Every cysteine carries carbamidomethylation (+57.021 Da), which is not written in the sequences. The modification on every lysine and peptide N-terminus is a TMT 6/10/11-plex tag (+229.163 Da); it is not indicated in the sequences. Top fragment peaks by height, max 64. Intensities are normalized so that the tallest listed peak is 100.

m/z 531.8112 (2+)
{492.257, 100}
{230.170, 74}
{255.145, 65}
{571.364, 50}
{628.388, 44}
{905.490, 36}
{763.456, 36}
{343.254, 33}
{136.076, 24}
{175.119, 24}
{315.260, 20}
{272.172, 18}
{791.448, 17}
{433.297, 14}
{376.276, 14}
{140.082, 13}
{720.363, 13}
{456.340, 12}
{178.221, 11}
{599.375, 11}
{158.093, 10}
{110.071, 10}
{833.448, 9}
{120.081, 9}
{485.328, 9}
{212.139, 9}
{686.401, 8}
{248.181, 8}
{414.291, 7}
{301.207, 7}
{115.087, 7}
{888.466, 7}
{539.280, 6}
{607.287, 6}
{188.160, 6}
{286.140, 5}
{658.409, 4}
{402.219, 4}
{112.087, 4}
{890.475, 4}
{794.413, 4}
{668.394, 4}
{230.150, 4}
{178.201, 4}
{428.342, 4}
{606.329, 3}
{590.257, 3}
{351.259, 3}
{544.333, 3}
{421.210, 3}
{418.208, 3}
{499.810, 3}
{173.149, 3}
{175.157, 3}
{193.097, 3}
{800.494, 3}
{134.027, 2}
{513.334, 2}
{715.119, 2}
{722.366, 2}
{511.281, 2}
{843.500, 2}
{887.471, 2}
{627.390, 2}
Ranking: {"LLDGYPR": 0.70, "something else": 0.30}
Precursor neutral mass: 1061.608 Da
Peak identities: imm(R-17) at 112.087, imm(Y) at 136.076, y1-17 at 158.093, y1 at 175.119, whole tag at 230.170, y2-17 at 255.145, y2 at 272.172, internal LDG at 286.140, a1 at 315.260, b1 at 343.254, y3-17 at 418.208, a2 at 428.342, b2 at 456.340, y4 at 492.257, b3 at 571.364, y5-17 at 590.257, y5 at 607.287, b4 at 628.388, y6 at 720.363, a5 at 763.456, b5 at 791.448

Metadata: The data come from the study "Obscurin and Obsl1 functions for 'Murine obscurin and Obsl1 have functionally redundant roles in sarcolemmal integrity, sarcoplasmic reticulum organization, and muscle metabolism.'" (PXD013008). Species: Mus musculus. The study asks what unique and redundant roles obscurin and its homolog Obsl1 play in skeletal muscle, using obscurin knockout, muscle-specific Obsl1 knockout and double knockout mice. Tibialis anterior and soleus muscle proteomes were compared between control and knockout genotypes using isobaric labelling with all genotypes multiplexed in one set per muscle. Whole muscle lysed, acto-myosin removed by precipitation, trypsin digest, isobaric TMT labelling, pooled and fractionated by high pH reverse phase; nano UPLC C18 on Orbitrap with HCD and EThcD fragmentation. Conditions of this sample: run type: fraction series; material: soleus muscle. Digestion was done with trypsin. Instrument: LTQ Orbitrap Elite (fragmentation by HCD).